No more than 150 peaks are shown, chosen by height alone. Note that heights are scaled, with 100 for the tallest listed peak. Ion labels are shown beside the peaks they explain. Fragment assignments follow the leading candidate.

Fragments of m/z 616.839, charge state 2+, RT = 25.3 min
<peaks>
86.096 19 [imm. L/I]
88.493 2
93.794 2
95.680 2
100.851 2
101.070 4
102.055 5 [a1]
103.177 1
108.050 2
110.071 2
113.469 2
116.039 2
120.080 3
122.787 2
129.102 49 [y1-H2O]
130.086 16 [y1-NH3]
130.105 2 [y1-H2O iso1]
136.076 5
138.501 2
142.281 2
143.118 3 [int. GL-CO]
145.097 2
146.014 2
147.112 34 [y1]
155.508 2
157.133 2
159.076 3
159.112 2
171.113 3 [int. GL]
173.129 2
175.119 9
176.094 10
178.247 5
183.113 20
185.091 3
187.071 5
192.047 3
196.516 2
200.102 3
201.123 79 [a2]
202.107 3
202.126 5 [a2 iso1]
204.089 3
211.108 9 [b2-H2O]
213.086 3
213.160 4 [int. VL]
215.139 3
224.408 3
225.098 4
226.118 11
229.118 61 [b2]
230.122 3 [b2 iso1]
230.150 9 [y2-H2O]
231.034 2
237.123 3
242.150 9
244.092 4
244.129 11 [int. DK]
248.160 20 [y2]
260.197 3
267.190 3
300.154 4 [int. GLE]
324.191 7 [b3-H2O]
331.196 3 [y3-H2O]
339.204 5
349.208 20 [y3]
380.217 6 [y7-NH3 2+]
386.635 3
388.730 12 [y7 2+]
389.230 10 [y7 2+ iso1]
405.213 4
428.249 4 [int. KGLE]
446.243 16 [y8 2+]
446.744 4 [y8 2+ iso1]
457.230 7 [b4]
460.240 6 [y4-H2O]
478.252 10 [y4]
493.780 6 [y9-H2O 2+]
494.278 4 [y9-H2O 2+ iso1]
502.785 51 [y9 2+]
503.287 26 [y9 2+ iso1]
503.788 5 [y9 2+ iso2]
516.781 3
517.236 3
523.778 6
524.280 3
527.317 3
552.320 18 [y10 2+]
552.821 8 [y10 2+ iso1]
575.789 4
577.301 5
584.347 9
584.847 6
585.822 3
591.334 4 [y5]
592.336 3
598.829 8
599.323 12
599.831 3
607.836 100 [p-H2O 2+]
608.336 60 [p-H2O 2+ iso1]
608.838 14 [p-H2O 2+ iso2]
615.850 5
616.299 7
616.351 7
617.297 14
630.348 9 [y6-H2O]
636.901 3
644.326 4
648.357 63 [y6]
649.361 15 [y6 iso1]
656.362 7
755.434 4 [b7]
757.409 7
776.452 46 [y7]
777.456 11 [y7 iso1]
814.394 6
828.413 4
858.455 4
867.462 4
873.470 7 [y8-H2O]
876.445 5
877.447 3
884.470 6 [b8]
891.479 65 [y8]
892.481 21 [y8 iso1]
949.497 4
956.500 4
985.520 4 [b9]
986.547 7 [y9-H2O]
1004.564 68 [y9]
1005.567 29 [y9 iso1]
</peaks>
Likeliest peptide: EVLDKGLETTK (prob. 99%)
Mods: none
Monoisotopic mass: 1231.6660 Da
Matched intensity: 76%
Bond coverage: 10 of 10
Taxon: Prevotella intermedia
Observed mass: 1231.663 Da
Residues whose order the peaks leave open: none

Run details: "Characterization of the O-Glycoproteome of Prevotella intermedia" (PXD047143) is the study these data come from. The specimen is from Prevotella intermedia ATCC 25611 = DSM 20706. Sample conditions: strain: ATCC 25611. Proteins were subjected to digestion with trypsin. The data come from Orbitrap Fusion Lumos.